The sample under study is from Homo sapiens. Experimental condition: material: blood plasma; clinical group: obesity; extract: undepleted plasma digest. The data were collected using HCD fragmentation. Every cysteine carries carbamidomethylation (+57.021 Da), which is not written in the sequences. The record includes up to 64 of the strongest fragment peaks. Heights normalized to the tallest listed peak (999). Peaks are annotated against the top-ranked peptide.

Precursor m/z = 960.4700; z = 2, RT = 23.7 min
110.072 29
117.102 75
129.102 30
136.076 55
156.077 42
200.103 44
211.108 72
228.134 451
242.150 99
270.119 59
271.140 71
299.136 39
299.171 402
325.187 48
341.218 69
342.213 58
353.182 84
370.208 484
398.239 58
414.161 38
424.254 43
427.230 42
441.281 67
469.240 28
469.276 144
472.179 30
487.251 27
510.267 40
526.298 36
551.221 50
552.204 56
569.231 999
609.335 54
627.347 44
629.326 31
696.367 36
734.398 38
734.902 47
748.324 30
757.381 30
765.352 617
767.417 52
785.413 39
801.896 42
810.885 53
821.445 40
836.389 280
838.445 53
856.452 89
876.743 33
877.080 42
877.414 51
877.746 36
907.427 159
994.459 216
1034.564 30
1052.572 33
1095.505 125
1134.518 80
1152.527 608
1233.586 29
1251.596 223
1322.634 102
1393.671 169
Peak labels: 156.077: y1; 270.119: y2; 472.179: y4; 569.231: y5; 765.352: y7; 836.389: y8; 907.427: y9; 994.459: y10; 1095.505: y11; 1152.527: y12; 1251.596: y13; 1322.634: y14; 1393.671: y15; 551.221: y5-H2O; 552.204: y5-NH3; 748.324: y7-NH3; 1134.518: y12-H2O; 1233.586: y13-H2O; 801.896: y17-H2O^2+; 200.103: QA internal; 228.134: VQ internal; 242.150: AAV internal; 271.140: QAA internal; 299.171: VQA internal; 370.208: VQAA internal; 414.161: PSDN internal; 110.072: imm H
Candidates:
  [+42.0106]-EKVQAAVGTSAAPVPSDNH | 85%
PTMs: acetylation on the N-terminus
Theoretical neutral mass: 1918.9385 Da
Precursor error: -6.8 ppm
Intensity explained: 75%
Bonds covered: 13 of 18
Protein's organism: Homo sapiens
Stretches of unproven order: E1-Q4, P13-V14, S16-D17